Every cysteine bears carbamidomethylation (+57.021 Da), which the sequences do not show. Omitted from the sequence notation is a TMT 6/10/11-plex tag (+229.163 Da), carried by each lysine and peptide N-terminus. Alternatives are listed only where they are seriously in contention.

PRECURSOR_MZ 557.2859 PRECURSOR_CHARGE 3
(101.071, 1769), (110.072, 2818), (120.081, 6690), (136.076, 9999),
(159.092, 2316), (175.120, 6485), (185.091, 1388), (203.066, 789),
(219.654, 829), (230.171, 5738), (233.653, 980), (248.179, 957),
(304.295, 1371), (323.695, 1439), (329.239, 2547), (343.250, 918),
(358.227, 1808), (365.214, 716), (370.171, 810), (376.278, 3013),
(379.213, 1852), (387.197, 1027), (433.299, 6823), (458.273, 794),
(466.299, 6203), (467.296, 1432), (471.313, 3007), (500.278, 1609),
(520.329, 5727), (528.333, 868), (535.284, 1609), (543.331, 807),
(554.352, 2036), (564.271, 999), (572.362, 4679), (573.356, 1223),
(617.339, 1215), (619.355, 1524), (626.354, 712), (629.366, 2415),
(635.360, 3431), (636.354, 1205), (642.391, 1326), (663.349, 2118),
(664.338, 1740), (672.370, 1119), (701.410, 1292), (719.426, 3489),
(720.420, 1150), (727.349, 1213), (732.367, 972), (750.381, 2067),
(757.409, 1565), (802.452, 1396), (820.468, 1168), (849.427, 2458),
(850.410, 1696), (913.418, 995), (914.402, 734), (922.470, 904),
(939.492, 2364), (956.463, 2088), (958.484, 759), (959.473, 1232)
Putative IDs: {"VHYQWYLM[+15.9949]ER": "99%"}
Modifications: oxidation on M8; Elemental formula: C75[13C]4H113N18[15N]O19S; Theoretical neutral mass: 1668.8285 Da; Backbone bonds with an ion: 7 of 9; Measured neutral mass: 1668.836 Da; Stretches of unproven order: L7-E9
Interpreted peaks:
101.071  Imm-Q
110.072  Imm-H
136.076  Imm-Y
159.092  Imm-W
175.120  y1
230.171  tag ion
233.653  b2²⁺
329.239  b1
379.213  b4²⁺
387.197  y3-CH4SO
466.299  b2
564.271  y4
629.366  b3
663.349  y5-CH4SO
727.349  y5
757.409  b4
849.427  y6-CH4SO
913.418  y6

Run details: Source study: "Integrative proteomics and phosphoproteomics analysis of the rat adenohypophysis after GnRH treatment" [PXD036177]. Sampled organism(s): Rattus norvegicus. Experimental condition: material: adenohypophysis; multiplexed conditions: negative control and GnRH (gonadorelin) treated. For digestion, trypsin was used. Spectra were recorded on Q Exactive HF using HCD fragmentation.